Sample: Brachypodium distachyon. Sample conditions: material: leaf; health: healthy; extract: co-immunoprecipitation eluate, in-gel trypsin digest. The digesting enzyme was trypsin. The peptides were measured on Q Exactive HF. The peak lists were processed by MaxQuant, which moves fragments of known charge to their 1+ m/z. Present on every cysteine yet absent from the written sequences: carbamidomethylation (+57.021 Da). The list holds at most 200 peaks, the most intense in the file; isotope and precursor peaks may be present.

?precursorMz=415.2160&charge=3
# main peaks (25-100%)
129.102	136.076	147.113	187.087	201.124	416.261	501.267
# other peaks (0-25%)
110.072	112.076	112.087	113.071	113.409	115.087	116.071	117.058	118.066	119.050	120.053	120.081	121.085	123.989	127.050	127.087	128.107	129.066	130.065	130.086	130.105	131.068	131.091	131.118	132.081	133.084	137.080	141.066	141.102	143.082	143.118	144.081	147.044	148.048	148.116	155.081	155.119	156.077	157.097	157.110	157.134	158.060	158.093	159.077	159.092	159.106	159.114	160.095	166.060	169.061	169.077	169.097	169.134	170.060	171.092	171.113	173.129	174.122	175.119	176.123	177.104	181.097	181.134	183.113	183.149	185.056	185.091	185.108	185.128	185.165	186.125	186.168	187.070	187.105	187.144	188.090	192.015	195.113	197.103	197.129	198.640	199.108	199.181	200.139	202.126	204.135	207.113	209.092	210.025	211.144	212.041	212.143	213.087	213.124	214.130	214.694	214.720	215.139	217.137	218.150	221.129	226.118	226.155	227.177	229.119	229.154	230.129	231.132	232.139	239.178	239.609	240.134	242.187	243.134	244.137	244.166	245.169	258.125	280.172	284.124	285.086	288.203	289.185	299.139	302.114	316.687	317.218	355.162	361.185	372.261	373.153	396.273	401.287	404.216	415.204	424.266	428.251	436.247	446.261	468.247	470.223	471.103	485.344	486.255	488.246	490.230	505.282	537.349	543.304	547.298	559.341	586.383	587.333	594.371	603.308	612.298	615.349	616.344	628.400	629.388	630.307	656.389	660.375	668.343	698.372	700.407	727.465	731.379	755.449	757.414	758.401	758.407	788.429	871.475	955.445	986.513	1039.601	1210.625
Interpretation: AWDLKEPDAAK - 99%
Mods: none | Elemental formula: C56H86N14O18 | Calculated mass: 1242.6245 Da | Explained intensity: 33% | Bond coverage: 9 of 10 | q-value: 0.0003 | Protein match: Cupin type-1 domain-containing protein (LOC100823576, I1HMD5) | Residues: 151-161 | Taxon: Brachypodium distachyon | Measured neutral mass: 1242.626 Da
Peak annotations: y1-H2O (129.102), y1-NH3 (130.086), y1-H2O M+1 (130.105), y1-NH3 M+1 (131.091), y1 (147.113), y1 M+1 (148.116), imm(W) (159.092), imm(W) M+1 (160.095), y2-H2O (200.139), y2-NH3 (201.124), y2-NH3 M+1 (202.126), y2 (218.150), a2 (230.129), a2 M+1 (231.132), b2 (258.125), internal PDA (284.124), y3 (289.185), internal PDAA (355.162), b3 (373.153), y4 (404.216), y8^2 (436.247), internal KEPD (470.223), internal DLKE (486.255), y5 (501.267), y6-H2O (612.298), y6 (630.307), y7 (758.407), y8 (871.475), b8 (955.445), y9 (986.513)